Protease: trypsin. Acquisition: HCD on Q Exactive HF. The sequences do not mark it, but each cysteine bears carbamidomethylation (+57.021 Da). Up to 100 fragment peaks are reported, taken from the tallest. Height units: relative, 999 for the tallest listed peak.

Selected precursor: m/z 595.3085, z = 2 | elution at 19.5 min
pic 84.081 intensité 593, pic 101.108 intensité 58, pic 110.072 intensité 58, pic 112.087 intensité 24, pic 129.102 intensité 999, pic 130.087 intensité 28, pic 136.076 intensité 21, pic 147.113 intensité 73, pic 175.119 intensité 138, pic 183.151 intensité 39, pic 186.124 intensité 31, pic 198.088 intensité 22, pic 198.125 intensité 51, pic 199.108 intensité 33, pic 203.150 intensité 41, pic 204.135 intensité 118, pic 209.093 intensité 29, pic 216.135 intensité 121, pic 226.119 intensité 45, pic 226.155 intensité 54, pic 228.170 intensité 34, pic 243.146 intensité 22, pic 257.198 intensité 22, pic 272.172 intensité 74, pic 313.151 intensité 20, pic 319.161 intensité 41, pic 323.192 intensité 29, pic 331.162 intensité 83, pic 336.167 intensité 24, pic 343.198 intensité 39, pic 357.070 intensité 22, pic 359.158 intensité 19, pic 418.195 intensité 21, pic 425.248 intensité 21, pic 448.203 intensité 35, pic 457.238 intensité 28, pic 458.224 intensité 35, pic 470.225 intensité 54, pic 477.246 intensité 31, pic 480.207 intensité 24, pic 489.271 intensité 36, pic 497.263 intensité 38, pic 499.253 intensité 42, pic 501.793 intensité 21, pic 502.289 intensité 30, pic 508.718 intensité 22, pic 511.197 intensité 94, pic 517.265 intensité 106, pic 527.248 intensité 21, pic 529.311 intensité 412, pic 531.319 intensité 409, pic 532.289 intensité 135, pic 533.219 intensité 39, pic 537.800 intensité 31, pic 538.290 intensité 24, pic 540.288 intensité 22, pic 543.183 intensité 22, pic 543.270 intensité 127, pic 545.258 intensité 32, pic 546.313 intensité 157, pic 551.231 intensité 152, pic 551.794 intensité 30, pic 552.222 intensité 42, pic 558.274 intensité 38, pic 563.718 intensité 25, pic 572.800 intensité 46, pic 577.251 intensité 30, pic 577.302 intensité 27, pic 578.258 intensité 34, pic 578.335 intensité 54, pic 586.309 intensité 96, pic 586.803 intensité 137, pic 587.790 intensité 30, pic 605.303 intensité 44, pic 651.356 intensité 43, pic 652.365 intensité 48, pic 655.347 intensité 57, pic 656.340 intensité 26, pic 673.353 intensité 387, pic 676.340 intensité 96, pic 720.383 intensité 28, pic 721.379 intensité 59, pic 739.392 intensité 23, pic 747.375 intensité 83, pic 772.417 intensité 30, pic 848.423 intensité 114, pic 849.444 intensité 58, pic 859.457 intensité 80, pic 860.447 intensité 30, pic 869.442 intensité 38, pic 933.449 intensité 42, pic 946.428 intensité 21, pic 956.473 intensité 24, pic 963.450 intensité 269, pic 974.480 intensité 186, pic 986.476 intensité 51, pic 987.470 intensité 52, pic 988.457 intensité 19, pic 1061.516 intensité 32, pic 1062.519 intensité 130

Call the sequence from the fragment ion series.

The neutral mass of the precursor (m/z 595.3085, 2+) is 1188.602 Da.

y-ion series, C-terminus onward, starting at 19.018 (water plus a proton):
y1 147.113: +128.095 = K
y2 204.135: +57.022 = G
y3 319.161: +115.026 = D
y4 448.203: +129.042 = E
y6 673.353: +225.150 = a gap that fits K + P (order open)
y7 772.417: +99.064 = V
y8 859.457: +87.040 = S
y9 974.480: +115.023 = D
MH+ - last y ion: 215.13 = a gap that fits K + S (order open)

b series (read from the N-terminus; start 1.007, a proton):
b2 216.135: +215.128 = a gap that fits K + S (order open)
b3 331.162: +115.027 = D
b4 418.195: +87.033 = S
b5 517.265: +99.070 = V
b ion 986.476: +469.211 = unidentified residues
How far from the last b ion to MH+ minus water? 185.12 = a gap that fits G + K (order open)

Together the steps give <gap 215.128>DSV<gap 225.150>EDGK, with each open stretch written as its mass.

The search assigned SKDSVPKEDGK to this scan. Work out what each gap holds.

- SK: calculated 215.127, observed 215.128
- PK: calculated 225.148, observed 225.150
The peptide's calculated mass is 1188.599 Da.

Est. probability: 99%
Ions assigned: [(84.08, "imm. K-NH3"), (101.11, "imm. K"), (129.10, "y1-H2O"), (130.09, "y1-NH3"), (147.11, "y1"), (186.12, "y2-H2O"), (198.13, "b2-H2O"), (199.11, "b2-NH3"), (204.14, "y2"), (216.14, "b2"), (313.15, "b3-H2O"), (319.16, "y3"), (331.16, "b3"), (418.20, "b4"), (448.20, "y4"), (470.23, "PKED internal"), (489.27, "a5"), (499.25, "b5-H2O"), (517.27, "b5"), (527.25, "PKEDG internal"), (543.27, "y10-NH3(2+)"), (551.79, "y10(2+)"), (586.31, "parent-H2O(2+)"), (586.80, "parent-NH3(2+)"), (655.35, "y6-H2O"), (673.35, "y6"), (772.42, "y7"), (859.46, "y8"), (956.47, "y9-H2O"), (974.48, "y9"), (986.48, "b9")]